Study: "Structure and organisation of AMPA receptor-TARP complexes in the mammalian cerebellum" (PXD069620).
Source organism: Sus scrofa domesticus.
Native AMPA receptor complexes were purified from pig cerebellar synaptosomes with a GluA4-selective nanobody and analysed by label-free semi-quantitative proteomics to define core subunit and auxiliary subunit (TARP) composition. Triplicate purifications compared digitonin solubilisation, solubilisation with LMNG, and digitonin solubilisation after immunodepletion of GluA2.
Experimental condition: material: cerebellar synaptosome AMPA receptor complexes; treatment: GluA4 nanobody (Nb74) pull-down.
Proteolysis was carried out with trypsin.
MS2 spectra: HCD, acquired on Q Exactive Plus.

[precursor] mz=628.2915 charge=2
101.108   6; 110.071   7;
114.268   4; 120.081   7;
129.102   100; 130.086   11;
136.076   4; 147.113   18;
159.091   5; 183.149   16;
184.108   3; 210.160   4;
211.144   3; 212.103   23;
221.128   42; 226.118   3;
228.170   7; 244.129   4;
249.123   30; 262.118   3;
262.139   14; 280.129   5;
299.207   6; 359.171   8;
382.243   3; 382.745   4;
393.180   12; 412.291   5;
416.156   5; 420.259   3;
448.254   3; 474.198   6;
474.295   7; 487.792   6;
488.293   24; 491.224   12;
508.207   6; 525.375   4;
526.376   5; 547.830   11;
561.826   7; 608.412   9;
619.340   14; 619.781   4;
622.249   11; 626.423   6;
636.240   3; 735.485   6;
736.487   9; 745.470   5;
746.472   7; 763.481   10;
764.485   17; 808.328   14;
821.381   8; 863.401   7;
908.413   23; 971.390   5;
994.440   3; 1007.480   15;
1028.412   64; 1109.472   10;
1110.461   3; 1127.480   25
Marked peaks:
* 147.11 = y1+ +K
* 262.14 = y2+ +D
* 393.18 = y3+ +M
* 508.21 = y4+ +D
* 622.25 = y5+ +N
* 808.33 = y6+ +W
* 971.39 = y7+ +Y
* 1028.41 = y8+ +G
* 1127.48 = y9+ +V
* 228.17 = b2+ +KV
* 448.25 = b4+ +GY
* 863.40 = b7+ +WND
* 994.44 = b8+ +M
* 1109.47 = b9+ +D
* 129.10 = y1-H2O+
* 130.09 = y1-NH3+
* 244.13 = y2-H2O+
* 1110.46 = y9-NH3+
* 210.16 = b2-H2O+
* 211.14 = b2-NH3+
* 101.11 = a1+
* 420.26 = a4+
* 619.78 = prec-NH3++
* 416.16 = int(WND)
* 136.08 = immonium Y
* 159.09 = immonium W
Proposed peptide: KVGYWNDMDK, 0.99
Theoretical neutral mass: 1254.5703 Da; Mass error: -1.5 ppm; Neutral mass: 1254.568 Da; Residues the ladder does not order: none